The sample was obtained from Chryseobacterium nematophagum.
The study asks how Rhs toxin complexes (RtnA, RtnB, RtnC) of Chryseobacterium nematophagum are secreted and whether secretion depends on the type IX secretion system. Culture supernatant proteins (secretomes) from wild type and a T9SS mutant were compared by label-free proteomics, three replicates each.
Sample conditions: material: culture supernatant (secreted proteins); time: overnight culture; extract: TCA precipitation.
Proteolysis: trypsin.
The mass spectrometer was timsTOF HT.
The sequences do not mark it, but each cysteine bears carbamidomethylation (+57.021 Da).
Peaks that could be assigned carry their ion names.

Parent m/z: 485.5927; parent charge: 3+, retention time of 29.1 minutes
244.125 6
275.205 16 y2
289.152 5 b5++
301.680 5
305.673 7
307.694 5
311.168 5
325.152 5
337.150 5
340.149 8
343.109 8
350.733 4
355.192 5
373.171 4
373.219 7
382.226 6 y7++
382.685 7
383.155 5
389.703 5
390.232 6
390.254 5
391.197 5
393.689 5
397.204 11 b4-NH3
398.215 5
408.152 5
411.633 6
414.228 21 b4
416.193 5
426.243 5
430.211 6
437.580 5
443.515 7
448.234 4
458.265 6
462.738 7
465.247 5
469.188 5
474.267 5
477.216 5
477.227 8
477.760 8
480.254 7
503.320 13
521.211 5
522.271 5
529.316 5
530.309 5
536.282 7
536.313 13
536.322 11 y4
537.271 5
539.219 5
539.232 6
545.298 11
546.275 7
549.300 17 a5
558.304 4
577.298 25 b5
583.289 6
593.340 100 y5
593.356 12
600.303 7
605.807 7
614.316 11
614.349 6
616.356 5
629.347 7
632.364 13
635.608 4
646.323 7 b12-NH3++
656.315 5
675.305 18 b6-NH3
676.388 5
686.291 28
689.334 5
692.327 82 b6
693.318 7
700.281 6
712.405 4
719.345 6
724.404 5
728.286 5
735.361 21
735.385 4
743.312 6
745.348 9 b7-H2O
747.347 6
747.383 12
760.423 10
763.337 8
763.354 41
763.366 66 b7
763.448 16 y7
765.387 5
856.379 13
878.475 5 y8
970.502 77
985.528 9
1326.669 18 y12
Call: KGDIYDAVGFNKK, 99%
Formula: C66H103N17O20 | Precursor error: -0.2 ppm | Intensity explained: 39% | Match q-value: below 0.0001 | From protein: Outer membrane protein assembly factor BamA (bamA, A0A3M7TE86) | Species: Chryseobacterium nematophagum | Order not shown by the fragments: G2-I4, F10-N11